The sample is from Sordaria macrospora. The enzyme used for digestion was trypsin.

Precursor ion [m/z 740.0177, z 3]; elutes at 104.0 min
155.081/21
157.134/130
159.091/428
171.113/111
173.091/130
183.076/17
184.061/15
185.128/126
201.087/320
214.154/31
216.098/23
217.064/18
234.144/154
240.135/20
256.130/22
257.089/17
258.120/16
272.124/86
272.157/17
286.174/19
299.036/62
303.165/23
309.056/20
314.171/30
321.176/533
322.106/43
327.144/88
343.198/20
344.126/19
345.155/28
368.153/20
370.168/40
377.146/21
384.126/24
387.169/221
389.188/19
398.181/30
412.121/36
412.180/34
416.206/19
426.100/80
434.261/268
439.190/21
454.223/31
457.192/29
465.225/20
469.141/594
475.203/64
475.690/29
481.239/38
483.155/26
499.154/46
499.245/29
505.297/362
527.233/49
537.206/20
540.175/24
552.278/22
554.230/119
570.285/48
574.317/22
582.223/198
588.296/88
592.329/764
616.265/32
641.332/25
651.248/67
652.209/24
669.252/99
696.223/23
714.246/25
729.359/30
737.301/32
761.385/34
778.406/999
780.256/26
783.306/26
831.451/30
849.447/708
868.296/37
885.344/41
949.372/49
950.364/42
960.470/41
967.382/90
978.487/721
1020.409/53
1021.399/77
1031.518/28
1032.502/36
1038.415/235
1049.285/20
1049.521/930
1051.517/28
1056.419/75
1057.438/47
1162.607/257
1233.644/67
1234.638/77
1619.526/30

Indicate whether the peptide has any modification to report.
Yes. What should be reported: trioxidation on C3 and oxidation on M4.

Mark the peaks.
234.144,y_2 +SK
321.176,y_3 +S
434.261,y_4 +L
505.297,y_5 +A
592.329,y_6 +S
778.406,y_7 +W
849.447,y_8 +A
978.487,y_9 +E
1049.521,y_10 +A
1162.607,y_11 +I
1233.644,y_12 +A
171.113,b_2 +AV
322.106,b_3 +C[+47.9847]
469.141,b_4 +M[+15.9949]
582.223,b_5 +L
669.252,b_6 +S
783.306,b_7 +N
303.165,y_3-H2O
574.317,y_6-H2O
761.385,y_7-NH3
960.470,y_9-H2O
481.239,y_9-NH3(2+)
1031.518,y_10-H2O
1032.502,y_10-NH3
651.248,b_6-H2O
967.382,b_9-H2O
1038.415,b_10-H2O
554.230,a_5
155.081,internal TA-H2O
157.134,internal AI-CO
173.091,internal TA
183.076,internal AE-H2O
185.128,internal AI
201.087,internal AE
216.098,internal NT
272.124,internal AEA
286.174,internal TAI
299.036,internal C[+47.9847]M[+15.9949]
314.171,internal IAE
327.144,internal AWS-H2O
345.155,internal AWS
412.121,internal C[+47.9847]M[+15.9949]L
499.154,internal C[+47.9847]M[+15.9949]LS
159.091,imm(W)
1234.638,y_12 13C

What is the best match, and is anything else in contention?
#1 AVC[+47.9847]M[+15.9949]LSNTTAIAEAWSALSSK (prob. 0.90)

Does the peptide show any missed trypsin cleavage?
The peptide contains none.

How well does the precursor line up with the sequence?
We calculate m/z 740.0171, so the error is +0.9 ppm.